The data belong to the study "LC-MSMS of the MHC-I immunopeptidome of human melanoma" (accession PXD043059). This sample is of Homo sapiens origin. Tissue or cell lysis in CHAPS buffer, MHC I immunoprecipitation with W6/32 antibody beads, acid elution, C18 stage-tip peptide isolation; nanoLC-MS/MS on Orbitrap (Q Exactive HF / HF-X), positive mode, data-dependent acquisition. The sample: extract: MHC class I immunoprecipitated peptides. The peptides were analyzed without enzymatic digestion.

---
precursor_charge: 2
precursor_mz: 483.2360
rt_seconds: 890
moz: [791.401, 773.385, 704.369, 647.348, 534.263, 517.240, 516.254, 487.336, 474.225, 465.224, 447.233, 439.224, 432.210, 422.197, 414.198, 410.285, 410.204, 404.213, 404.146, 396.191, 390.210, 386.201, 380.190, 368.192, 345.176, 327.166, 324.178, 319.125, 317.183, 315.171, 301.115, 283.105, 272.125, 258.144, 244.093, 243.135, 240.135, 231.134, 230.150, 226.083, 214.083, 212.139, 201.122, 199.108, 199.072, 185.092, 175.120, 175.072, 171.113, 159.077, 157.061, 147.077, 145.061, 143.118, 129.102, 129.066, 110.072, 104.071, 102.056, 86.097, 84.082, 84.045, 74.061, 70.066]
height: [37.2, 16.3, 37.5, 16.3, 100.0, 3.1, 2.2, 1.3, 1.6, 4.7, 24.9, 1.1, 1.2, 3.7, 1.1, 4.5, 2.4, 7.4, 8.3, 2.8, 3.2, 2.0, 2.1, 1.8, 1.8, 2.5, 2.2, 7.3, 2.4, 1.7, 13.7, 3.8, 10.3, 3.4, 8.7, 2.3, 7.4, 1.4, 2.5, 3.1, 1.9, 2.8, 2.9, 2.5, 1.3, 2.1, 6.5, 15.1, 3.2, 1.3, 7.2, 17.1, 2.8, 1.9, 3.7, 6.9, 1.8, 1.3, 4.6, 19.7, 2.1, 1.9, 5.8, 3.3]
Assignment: SSSGISGSQR (prob. 99%)
Mods: none
Error: +0.1 ppm
Share of listed intensity explained: 78%
Cleavages seen: 7 of 9
Precursor neutral mass: 964.457 Da
Residues the ladder does not order: S8-Q9
Peak assignments:
ion	m/z
y5	534.263
y7	704.369
y8	791.401
y4	447.233
L/I immonium	86.097
a2	147.077
y8-H2O	773.385
y6	647.348
b2	175.072
b4-H2O	301.115
b3-H2O	244.093
a5	404.213
internal SGI-H2O	240.135
b4	319.125
b2-H2O	157.061
y1	175.120
internal SGI	258.144
internal GI	171.113
y3	390.210
y5-NH3	517.240
internal IS	201.122
internal SG	145.061
y5-H2O	516.254
y6++	324.178
Q-NH3 immonium	84.045
internal GI-CO	143.118
internal SSGI	345.176
y6-H2O++	315.171
b5	432.210
b5-H2O	414.198